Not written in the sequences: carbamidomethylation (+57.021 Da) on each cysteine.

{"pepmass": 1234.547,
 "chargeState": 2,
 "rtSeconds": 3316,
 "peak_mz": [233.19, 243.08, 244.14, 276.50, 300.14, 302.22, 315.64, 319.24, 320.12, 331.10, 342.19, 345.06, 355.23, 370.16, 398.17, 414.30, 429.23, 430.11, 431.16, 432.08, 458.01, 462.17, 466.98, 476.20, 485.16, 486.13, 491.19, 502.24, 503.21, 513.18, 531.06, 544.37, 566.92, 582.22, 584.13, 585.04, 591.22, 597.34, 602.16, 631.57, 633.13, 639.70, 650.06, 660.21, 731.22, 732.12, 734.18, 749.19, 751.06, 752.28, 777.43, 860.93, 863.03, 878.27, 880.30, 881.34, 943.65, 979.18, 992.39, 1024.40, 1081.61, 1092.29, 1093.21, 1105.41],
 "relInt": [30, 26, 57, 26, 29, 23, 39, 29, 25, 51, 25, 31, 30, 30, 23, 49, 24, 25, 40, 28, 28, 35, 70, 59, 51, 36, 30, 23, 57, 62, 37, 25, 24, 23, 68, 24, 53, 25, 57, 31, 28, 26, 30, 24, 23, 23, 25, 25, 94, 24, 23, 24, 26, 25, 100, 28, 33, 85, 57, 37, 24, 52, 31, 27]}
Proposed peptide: VSDQTAFFYMGELVECDNTNK (confident)
Modifications: only the fixed ones
Molecular formula: C106H158N26O38S2
Calculated monoisotopic mass: 2467.0672 Da
Intensity explained: 40%
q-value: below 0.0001
Residues whose order the peaks leave open: V1-D3, F8-M10, G11-E12, N18-K21
Annotation: y2-H2O+ at 243.08 | b3+ at 302.22 | b4+ at 430.11 | y4-H2O+ at 458.01 | y4+ at 476.20 | b5-H2O+ at 513.18 | b5+ at 531.06 | b6-H2O+ at 584.13 | y5+ at 591.22 | b6+ at 602.16 | y11++ at 639.70 | b7-H2O+ at 731.22 | y6-NH3+ at 734.18 | b7+ at 749.19 | y6+ at 751.06 | b8-H2O+ at 878.27 | y7+ at 880.30 | y7+ isotope at 881.34 | y8+ at 979.18 | y9+ at 1092.29 | y9+ isotope at 1093.21

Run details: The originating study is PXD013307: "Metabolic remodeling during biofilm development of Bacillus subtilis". The sample material stems from Bacillus subtilis subsp. subtilis NCIB 3610 = ATCC 6051 = DSM 10. Digestion enzyme: trypsin. The data were collected using HCD fragmentation. Fragments were measured at unit resolution, so match them within 0.5 m/z.